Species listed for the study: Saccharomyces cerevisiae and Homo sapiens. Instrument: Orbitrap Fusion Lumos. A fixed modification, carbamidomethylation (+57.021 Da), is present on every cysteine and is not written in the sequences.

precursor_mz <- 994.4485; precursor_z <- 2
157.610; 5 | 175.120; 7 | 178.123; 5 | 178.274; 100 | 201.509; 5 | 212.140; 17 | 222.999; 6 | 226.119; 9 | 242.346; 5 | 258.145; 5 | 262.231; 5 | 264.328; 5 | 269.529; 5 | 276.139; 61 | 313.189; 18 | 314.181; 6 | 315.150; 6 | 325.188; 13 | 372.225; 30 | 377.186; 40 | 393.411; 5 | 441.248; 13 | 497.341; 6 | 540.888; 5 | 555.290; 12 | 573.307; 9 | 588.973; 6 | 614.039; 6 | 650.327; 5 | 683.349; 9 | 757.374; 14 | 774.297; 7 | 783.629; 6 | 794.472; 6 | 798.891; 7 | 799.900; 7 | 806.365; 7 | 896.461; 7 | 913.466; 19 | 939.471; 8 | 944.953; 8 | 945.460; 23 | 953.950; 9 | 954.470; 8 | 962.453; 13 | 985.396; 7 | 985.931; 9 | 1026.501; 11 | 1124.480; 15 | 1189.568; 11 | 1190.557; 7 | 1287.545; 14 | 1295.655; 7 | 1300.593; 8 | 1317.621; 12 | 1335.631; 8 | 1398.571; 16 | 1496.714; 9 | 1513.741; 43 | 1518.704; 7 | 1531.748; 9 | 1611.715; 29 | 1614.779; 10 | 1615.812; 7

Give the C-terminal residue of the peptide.
K, that is, lysine.

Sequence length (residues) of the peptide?
Residue count: 16.

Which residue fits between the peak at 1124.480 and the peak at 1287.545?
The two peaks differ by 163.065; this matches tyrosine (Y), residue mass 163.063.

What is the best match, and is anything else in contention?
- M[+15.9949]KTPVQYSQQQNS[+79.9663]PQK	99%

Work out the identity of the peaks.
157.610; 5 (unassigned) | 175.120; 7 (unassigned) | 178.123; 5 (unassigned) | 178.274; 100 (unassigned) | 201.509; 5 (unassigned) | 212.140; 17 (b2-64) | 222.999; 6 (unassigned) | 226.119; 9 (int PQ) | 242.346; 5 (unassigned) | 258.145; 5 (y2-17) | 262.231; 5 (unassigned) | 264.328; 5 (unassigned) | 269.529; 5 (unassigned) | 276.139; 61 (b2) | 313.189; 18 (b3-64) | 314.181; 6 (unassigned) | 315.150; 6 (unassigned) | 325.188; 13 (int PVQ) | 372.225; 30 (y3) | 377.186; 40 (b3) | 393.411; 5 (unassigned) | 441.248; 13 (y4-98) | 497.341; 6 (unassigned) | 540.888; 5 (unassigned) | 555.290; 12 (b5-18) | 573.307; 9 (b5) | 588.973; 6 (unassigned) | 614.039; 6 (unassigned) | 650.327; 5 (unassigned) | 683.349; 9 (b6-18) | 757.374; 14 (y13-98^2+) | 774.297; 7 (unassigned) | 783.629; 6 (unassigned) | 794.472; 6 (unassigned) | 798.891; 7 (unassigned) | 799.900; 7 (unassigned) | 806.365; 7 (y13^2+) | 896.461; 7 (unassigned) | 913.466; 19 (unassigned) | 939.471; 8 (y8-98) | 944.953; 8 (unassigned) | 945.460; 23 (parent-98^2+) | 953.950; 9 (unassigned) | 954.470; 8 (unassigned) | 962.453; 13 (parent-64^2+) | 985.396; 7 (unassigned) | 985.931; 9 (parent-17^2+) | 1026.501; 11 (y9-98) | 1124.480; 15 (y9) | 1189.568; 11 (b10-18) | 1190.557; 7 (b10-17) | 1287.545; 14 (y10) | 1295.655; 7 (unassigned) | 1300.593; 8 (unassigned) | 1317.621; 12 (b11-18) | 1335.631; 8 (b11) | 1398.571; 16 (y11-17) | 1496.714; 9 (unassigned) | 1513.741; 43 (y13-98) | 1518.704; 7 (b13-98) | 1531.748; 9 (unassigned) | 1611.715; 29 (y13) | 1614.779; 10 (y14-98) | 1615.812; 7 (unassigned)

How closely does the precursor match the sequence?
The mass error is -2.3 ppm, as the calculated m/z is 994.4508.

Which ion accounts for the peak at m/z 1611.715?
That's y13 at m/z 1611.715, in other words the last 13 residues (PVQYSQQQNSPQK), charge 1+.